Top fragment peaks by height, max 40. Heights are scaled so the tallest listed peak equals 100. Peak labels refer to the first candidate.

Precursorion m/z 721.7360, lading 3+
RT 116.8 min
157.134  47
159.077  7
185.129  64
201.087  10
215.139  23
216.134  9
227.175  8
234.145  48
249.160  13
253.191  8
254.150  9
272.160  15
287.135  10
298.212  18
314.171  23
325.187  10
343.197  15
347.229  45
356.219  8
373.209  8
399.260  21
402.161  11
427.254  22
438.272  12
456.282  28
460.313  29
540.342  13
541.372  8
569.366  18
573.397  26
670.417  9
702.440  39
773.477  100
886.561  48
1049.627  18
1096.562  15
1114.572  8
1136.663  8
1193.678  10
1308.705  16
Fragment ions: 234.145 = y2 +SK, 347.229 = y3 +L, 460.313 = y4 +L, 573.397 = y5 +L, 702.440 = y6 +E, 773.477 = y7 +A, 886.561 = y8 +L, 1049.627 = y9 +Y, 1136.663 = y10 +S, 1193.678 = y11 +G, 1308.705 = y12 +D, 185.129 = b2 +AL, 298.212 = b3 +I, 399.260 = b4 +T, 456.282 = b5 +G, 569.366 = b6 +I, 670.417 = b7 +T, 1114.572 = b12, 216.134 = y2-H2O, 438.272 = b5-H2O, 1096.562 = b12-H2O, 157.134 = a2, 541.372 = a6, 159.077 = internal TG, 201.087 = internal AE, 215.139 = internal IT, 227.175 = internal LI, 254.150 = internal ITG-H2O, 272.160 = internal ITG, 287.135 = internal TGQ, 314.171 = internal LAE, 356.219 = internal ELL, 373.209 = internal TGIT, 402.161 = internal TGQD, 427.254 = internal LAEL
Possible identities:
1. ALITGITGQDGSYLAELLLSK 0.99
Theoretical neutral mass: 2162.1835 Da; Precursor error: +1.3 ppm; Cleavages seen: 17 of 20; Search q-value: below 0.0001; Taxon: Myxococcus xanthus; Measured neutral mass: 2162.186 Da; Order not shown by the fragments: A1-L2, G8-Q9, S20-K21

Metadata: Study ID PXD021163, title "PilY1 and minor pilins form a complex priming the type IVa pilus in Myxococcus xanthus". The sample under study is from Myxococcus xanthus DK 1622. Conditions of this sample: strain: DK1622 derivative. Enzymatic digestion was performed using trypsin. MS used: Q Exactive.